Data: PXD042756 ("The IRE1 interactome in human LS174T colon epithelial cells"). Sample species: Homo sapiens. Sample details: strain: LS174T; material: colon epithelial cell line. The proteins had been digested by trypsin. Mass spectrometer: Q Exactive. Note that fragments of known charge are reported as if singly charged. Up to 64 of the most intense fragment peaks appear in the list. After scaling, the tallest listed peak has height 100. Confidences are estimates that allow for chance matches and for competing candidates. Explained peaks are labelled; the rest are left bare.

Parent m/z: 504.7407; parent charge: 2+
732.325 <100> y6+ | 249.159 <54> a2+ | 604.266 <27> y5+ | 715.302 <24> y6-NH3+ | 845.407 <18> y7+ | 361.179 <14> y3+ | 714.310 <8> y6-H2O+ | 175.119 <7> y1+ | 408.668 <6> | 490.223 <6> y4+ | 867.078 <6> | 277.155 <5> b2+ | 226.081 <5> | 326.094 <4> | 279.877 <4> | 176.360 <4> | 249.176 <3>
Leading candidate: YLQNEGER - 99%
Modified residues: none | Elemental formula: C42H65N13O16 | Calculated mass: 1007.4672 Da | Precursor mass error: -0.4 ppm | Intensity explained: 89%